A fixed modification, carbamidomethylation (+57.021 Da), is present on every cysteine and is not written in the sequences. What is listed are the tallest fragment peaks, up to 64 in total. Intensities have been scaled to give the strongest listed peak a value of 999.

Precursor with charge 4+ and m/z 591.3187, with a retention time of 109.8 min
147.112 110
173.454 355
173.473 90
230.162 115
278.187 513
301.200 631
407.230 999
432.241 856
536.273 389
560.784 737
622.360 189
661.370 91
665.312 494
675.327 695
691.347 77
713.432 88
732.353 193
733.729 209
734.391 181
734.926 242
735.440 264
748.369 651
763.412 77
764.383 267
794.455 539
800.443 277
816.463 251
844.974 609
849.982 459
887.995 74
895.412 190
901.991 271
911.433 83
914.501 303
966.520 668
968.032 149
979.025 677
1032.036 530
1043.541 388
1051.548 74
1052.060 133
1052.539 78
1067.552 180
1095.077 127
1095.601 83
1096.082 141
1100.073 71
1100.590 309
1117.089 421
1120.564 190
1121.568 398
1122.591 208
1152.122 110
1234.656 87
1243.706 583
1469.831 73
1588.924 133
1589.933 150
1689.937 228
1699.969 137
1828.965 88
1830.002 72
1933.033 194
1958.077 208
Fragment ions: 147.112 -> y1; 230.162 -> z2; 278.187 -> c2; 301.200 -> z3; 407.230 -> c3; 432.241 -> z4; 536.273 -> c4; 560.784 -> z10 2+; 622.360 -> c10 2+; 665.312 -> c5; 675.327 -> z6; 691.347 -> y6; 732.353 -> z7; 733.729 -> z19 3+; 734.926 -> c12 2+; 748.369 -> y7; 764.383 -> c6; 800.443 -> z14 2+; 816.463 -> c13 2+; 844.974 -> c14 2+; 849.982 -> z15 2+; 895.412 -> z8; 901.991 -> c15 2+; 911.433 -> y8; 914.501 -> z16 2+; 966.520 -> c16 2+; 979.025 -> z17 2+; 1032.036 -> c17 2+; 1043.541 -> z18 2+; 1067.552 -> c18 2+; 1100.073 -> z19 2+; 1117.089 -> c19 2+; 1120.564 -> z10; 1121.568 -> z10+H; 1234.656 -> z11+H; 1243.706 -> c10; 1699.969 -> z15+H
Likeliest peptide: FLEEEVRPLLKPYGNEMAVK
Assignment confidence: 0.99
PTMs: none
Calculated mass: 2361.2403 Da
Error: +2.3 ppm
Share of listed intensity explained: 77%
Bond coverage: 15 of 19
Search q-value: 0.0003
Protein: Adenylosuccinate lyase (Adsl, P54822)
Species: Mus musculus
Order not fixed by the main ion series: R7-L10, K11-P12

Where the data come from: The sample comes from Mus musculus. Experimental condition: run type: fraction series; strain: C57BL/6; material: cerebellum; extract: synaptosome fraction; treatment: DSSO cross-linking; fraction: SCX fraction 18. The proteins had been digested by trypsin. MS/MS on LTQ Orbitrap Elite, fragmentation by ETD.